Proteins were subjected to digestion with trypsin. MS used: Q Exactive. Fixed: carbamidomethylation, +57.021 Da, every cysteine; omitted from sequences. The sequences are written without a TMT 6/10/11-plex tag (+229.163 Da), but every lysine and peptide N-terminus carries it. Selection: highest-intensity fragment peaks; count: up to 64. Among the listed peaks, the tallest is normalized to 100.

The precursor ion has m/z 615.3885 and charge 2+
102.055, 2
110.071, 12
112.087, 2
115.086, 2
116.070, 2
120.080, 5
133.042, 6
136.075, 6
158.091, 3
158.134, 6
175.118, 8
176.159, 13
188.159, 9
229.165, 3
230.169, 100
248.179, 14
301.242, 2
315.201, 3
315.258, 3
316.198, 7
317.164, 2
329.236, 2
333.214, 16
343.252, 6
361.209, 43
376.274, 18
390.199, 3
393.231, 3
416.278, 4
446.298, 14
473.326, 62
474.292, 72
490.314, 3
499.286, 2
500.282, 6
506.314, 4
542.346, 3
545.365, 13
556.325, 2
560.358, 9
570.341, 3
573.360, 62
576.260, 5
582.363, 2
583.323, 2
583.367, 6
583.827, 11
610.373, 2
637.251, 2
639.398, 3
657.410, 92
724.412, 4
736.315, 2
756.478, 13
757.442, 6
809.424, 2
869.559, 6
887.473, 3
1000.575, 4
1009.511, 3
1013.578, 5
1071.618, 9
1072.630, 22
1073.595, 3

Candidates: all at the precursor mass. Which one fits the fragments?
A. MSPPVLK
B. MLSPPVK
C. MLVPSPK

C
Counting the matched b and y ions gives 3 for A, 5 for B and 10 for C.

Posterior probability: 0.99
Fragment matches:
230.169	intact tag
657.410	y4+
474.292	b2+
473.326	y2+
573.360	b3+
361.209	b1+
376.274	y1+
333.214	a1+
446.298	a2+
756.478	y5+
545.365	a3+
560.358	y3+
869.559	y6+
757.442	b5+
639.398	y4-H2O+
542.346	y3-H2O+